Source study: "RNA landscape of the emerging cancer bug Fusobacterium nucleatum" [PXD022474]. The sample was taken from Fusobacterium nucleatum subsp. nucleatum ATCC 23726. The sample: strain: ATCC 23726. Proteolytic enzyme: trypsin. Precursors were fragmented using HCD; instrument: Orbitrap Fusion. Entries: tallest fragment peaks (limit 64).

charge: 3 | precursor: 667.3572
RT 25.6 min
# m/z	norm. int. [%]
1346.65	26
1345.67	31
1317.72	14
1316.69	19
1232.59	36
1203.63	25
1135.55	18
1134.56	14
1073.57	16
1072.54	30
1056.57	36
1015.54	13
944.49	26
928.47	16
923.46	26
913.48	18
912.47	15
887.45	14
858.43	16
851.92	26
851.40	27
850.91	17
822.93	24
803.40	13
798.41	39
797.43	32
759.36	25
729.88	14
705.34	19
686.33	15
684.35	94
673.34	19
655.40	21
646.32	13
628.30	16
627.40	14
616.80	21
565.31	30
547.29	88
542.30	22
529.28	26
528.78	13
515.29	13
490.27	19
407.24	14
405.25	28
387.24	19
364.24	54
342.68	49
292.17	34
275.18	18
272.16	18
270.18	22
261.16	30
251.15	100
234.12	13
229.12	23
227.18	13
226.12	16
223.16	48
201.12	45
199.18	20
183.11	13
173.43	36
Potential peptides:
  YKLHIIC(+57.02)GAFLHGTQNK, probability 99%
Observed mass: 1999.050 Da
Peak annotations: y2 at 261.16, y4 at 490.27, y5 at 547.29, y6 at 684.35, y6²⁺ at 342.68, y7 at 797.43, y8 at 944.49, y9 at 1015.54, y10 at 1072.54, y11 at 1232.59, y11²⁺ at 616.80, y12 at 1345.67, y12²⁺ at 673.34, y13²⁺ at 729.88, y14²⁺ at 798.41, b2 at 292.17, b3 at 405.25, b4 at 542.30, b5 at 655.40, b9 at 1056.57, b9²⁺ at 528.78, b10 at 1203.63, y5-H2O at 529.28, b3-H2O at 387.24, a5 at 627.40, int II-CO at 199.18, int LH-CO at 223.16, int II at 227.18, int LH at 251.15, int LHI at 364.24